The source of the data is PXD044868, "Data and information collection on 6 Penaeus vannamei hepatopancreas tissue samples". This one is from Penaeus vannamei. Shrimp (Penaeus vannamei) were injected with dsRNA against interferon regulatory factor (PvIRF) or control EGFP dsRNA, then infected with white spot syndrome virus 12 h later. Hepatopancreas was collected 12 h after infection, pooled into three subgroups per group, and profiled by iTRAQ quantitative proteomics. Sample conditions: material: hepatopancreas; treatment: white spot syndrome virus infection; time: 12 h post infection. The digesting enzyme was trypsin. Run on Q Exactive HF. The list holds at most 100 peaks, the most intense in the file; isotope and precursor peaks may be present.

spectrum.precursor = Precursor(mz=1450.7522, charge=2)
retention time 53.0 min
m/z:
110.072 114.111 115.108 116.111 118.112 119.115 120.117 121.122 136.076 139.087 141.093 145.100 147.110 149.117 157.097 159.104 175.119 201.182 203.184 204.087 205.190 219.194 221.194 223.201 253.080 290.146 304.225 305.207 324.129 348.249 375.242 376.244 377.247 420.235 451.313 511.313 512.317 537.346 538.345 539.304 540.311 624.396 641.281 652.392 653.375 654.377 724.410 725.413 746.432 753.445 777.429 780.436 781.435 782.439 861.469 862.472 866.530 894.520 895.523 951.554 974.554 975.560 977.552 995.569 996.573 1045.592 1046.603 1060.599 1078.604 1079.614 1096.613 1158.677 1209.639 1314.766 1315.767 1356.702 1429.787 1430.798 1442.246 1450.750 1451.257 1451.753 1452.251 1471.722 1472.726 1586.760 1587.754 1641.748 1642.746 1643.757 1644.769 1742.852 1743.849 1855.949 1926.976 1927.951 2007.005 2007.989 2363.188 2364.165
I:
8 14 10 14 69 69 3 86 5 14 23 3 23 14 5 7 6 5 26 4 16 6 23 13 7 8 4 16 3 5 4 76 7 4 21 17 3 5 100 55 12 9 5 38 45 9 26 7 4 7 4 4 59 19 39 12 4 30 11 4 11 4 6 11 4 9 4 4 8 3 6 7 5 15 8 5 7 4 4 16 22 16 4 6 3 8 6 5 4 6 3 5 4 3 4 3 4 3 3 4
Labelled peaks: 451.313 is y1 +K(itraq8), 538.345 is y2 +S, 653.375 is y3 +N(deam), 724.410 is y4 +A, 861.469 is y5 +H, 974.554 is y6 +I, 1045.592 is y7 +A, 1158.677 is y8 +L, 1314.766 is y10 +GV, 1429.787 is y11 +D, 2007.005 is y16, 376.244 is b1 +(itraq8)-A, 539.304 is b2 +Y, 652.392 is b3 +I, 781.435 is b4 +E, 894.520 is b5 +I, 995.569 is b6 +T, 1096.613 is b7 +T, 1356.702 is b9 +ME, 1471.722 is b10 +D, 1586.760 is b11 +D, 1643.757 is b12 +G, 1742.852 is b13 +V, 1855.949 is b14 +L, 1926.976 is b15 +A, 2363.188 is b19, 977.552 is b6-H2O, 1078.604 is b7-H2O, 1209.639 is b8-H2O, 348.249 is a1, 511.313 is a2, 624.396 is a3, 753.445 is a4, 866.530 is a5, 1450.750 is p++, 157.097 is int GV, 324.129 is int HAN(deam), 110.072 is immonium H, 136.076 is immonium Y, 114.111 is tag reporter, 115.108 is tag reporter, 116.111 is tag reporter, 118.112 is tag reporter, 119.115 is tag reporter, 120.117 is tag reporter, 121.122 is tag reporter, 377.247 is b1 13C, 512.317 is a2 13C, 540.311 is b2 13C, 654.377 is y3 13C, 725.413 is y4 13C, 782.439 is b4 13C, 862.472 is y5 13C, 895.523 is b5 13C, 975.560 is y6 13C, 996.573 is b6 13C, 1046.603 is y7 13C, 1079.614 is b7-H2O 13C, 1315.767 is y10 13C, 1430.798 is y11 13C, 1451.257 is p++ 13C, 1451.753 is p++ 13C2, 1452.251 is p++ 13C3, 1472.726 is b10 13C, 1587.754 is b11 13C, 1644.769 is b12 13C, 1743.849 is b13 13C
Ranking:
#1 (itraq8)-AYIEITTMEDDGVLAIHAN(deam)SK(itraq8) (0.99)
Cleavages seen: 19 of 20